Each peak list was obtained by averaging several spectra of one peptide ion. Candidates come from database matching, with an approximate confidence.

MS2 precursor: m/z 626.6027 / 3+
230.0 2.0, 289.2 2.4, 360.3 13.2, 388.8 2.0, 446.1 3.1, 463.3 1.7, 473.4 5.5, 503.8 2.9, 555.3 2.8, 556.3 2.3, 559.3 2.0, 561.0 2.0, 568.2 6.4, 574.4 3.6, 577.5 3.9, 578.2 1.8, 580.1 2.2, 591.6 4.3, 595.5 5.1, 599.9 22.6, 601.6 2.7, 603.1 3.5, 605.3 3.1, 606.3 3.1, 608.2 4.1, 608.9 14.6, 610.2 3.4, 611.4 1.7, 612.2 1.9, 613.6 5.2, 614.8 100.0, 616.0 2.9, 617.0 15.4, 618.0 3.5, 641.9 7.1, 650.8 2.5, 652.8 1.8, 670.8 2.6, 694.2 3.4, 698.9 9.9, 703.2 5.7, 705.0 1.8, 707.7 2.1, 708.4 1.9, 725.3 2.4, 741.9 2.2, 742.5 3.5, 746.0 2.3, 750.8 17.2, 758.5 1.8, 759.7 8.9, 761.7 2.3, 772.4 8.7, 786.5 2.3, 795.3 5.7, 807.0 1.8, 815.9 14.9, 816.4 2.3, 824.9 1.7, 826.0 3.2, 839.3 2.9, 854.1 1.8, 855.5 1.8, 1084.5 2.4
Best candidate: DNSFNFEDDYGTLANR
How sure: 99%
Alternative assignments: -
Chemical formula: C80H112N22O31; Calculated monoisotopic mass: 1876.7864 Da; Share of listed intensity explained: 24%; Backbone bonds with an ion: 6 of 15; Protein's organism: Schizosaccharomyces pombe
Matched peaks: 360.3 = y3; 473.4 = y4; 574.4 = y5; 577.5 = y10++; 650.8 = y11++; 725.3 = b6; 1084.5 = b9; 759.7 = b13++; 698.9 = y12-H2O++; 772.4 = y13-H2O++; 815.9 = y14-H2O++; 750.8 = b13-H2O++

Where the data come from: The sample under study is from Schizosaccharomyces pombe. Ions fragmented via CID. The fragment scans are low resolution (about ±0.5 m/z).